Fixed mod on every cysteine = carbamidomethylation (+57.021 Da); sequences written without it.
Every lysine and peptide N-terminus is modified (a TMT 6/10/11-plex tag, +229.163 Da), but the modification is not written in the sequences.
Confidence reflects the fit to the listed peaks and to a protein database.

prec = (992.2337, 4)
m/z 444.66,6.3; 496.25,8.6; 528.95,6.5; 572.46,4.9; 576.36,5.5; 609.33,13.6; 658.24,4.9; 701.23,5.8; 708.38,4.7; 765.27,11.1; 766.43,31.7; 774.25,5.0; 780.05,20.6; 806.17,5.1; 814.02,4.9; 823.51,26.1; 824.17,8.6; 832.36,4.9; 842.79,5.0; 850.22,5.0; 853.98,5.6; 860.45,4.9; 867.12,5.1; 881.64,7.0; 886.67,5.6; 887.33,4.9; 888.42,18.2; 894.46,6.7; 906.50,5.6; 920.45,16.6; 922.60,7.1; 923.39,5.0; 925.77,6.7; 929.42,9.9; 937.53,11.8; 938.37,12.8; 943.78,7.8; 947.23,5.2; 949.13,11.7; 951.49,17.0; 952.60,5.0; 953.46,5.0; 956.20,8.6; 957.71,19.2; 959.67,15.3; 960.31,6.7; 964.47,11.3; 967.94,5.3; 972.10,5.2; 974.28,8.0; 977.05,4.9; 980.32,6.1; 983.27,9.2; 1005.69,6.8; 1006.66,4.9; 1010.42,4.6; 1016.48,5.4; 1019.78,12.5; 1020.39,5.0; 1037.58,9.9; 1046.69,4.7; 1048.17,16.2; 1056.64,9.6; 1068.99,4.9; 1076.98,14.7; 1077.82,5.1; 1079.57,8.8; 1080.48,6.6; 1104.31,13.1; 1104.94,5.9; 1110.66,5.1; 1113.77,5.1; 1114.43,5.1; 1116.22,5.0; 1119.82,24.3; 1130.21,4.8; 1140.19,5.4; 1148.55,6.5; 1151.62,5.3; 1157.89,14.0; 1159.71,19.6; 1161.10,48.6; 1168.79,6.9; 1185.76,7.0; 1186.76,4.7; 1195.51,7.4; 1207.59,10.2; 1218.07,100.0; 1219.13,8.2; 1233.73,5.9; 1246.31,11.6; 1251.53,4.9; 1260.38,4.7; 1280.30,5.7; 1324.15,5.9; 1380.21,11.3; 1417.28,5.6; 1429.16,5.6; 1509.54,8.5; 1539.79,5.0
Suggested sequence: LETMQTAESESAM[Oxidation]ESHSLLNPNLQQGEGVLSSFR
Reliability: 50%
Runners-up: LETM[Oxidation]QTAESESAMESHSLLNPNLQQGEGVLSSFR (35%)
The fragments leave the site open.
Protein match: Ankyrin repeat domain-containing protein 46 (ANKRD46, Q86W74)
Species: Homo sapiens
Measured neutral mass: 3964.906 Da
Peak identities, assuming the first: 496.25 (y4); 609.33 (y5); 708.38 (y6); 765.27 (y7); 894.46 (y8); 951.49 (y9); 1079.57 (y10); 1207.59 (y11); 766.43 (y14++); 823.51 (y15++); 1417.28 (y26++); 832.36 (b5); 1048.17 (b17++); 1104.31 (b18++); 1161.10 (b19++); 1218.07 (b20++); 1380.21 (b23++); 952.60 (y9 isotope); 1080.48 (y10 isotope)

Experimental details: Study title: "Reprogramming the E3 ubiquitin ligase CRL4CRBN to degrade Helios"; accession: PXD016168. Source species: Homo sapiens. Sample conditions: run type: fraction series; strain: Jurkat; material: cells; health: T-cell acute lymphoblastic leukemia cell line; time: 4 hours; tmt channels: vehicle (DMSO) x3, ALV1 1 µM, ALV2 1 µM; fraction: 6. Proteins were proteolysed with trypsin. Instrument used: Orbitrap Fusion Lumos. Fragmentation used: CID. MS2 resolution: low (0.5 m/z tolerance).